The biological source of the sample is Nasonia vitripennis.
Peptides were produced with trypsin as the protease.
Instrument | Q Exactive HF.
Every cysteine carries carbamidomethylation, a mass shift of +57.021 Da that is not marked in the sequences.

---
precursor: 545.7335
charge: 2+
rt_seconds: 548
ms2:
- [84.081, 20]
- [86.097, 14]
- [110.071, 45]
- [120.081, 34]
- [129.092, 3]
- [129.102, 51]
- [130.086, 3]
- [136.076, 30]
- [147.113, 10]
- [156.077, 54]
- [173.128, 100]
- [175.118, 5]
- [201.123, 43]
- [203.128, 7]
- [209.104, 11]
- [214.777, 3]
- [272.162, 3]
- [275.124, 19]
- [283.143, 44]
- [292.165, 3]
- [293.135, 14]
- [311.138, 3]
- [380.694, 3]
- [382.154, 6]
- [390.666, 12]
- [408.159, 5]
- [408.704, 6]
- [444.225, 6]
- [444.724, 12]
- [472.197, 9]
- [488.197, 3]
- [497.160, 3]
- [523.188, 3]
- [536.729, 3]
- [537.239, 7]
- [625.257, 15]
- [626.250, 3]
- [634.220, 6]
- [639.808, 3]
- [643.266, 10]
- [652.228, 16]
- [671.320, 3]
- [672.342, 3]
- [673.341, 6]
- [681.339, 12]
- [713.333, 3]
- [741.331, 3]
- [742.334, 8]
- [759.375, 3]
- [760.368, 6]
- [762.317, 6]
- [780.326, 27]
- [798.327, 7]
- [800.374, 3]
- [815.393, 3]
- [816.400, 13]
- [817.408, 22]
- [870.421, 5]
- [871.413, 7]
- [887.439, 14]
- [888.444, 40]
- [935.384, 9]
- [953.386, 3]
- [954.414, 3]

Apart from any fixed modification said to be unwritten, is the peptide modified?
The answer is no.

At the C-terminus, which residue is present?
H (histidine).

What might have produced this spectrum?
FYKEDDHH
Probability correct: 99%

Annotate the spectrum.
y1 156.077 | immonium H 110.071 | a2 283.143 | immonium F 120.081 | immonium Y 136.076 | y6 780.326 | immonium K-17 84.081 | y2-18 275.124 | y5 652.228 | y2 293.135 | y6^2+ 390.666 | b7 935.384 | y7^2+ 472.197 | b6 798.327 | y5-18 634.220 | y6-17^2+ 382.154 | y6-18 762.317 | y3 408.159 | int(KEDD) 488.197 | b2 311.138 | y4 523.188 | parent-18^2+ 536.729 | int(EDDH) 497.160

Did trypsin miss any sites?
n = 1; after K3.